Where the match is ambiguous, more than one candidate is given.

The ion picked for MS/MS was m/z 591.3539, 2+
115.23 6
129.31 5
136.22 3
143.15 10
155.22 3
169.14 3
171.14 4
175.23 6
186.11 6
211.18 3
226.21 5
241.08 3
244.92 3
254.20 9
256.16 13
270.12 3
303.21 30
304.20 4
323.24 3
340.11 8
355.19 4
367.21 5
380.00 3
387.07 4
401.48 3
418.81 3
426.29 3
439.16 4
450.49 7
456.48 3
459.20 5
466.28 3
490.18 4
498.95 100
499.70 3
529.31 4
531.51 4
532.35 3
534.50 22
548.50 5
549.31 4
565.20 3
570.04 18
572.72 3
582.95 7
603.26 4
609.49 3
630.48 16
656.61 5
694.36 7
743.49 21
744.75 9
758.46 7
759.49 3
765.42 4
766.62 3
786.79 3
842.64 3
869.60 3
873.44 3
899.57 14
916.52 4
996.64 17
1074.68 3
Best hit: [Carbamyl]-AAPGVLVIDKR (0.90)
Modified residues: carbamylation on the N-terminus
Molecular formula: C52H92N16O15
Backbone bonds with an ion: 8 of 10
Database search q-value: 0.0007
Stretches of unproven order: V7-D9
Ion assignments: 175.23 -> y1; 186.11 -> b2; 303.21 -> y2; 340.11 -> b4; 439.16 -> b5; 498.95 -> y9 2+; 534.50 -> y10 2+; 630.48 -> y5; 743.49 -> y6; 842.64 -> y7; 899.57 -> y8; 996.64 -> y9

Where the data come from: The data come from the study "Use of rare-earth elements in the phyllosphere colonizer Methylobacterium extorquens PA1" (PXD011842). The material is from Methylorubrum extorquens PA1. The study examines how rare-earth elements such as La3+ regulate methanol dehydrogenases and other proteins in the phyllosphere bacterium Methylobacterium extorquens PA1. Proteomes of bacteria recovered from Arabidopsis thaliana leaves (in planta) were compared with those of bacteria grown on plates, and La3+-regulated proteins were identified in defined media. Sample conditions: strain: PA1; material: bacterial cells. Proteolytic enzyme: trypsin. Tandem mass spectra were obtained on Orbitrap Fusion by means of HCD fragmentation. Fragment m/z values are accurate only to about 0.5.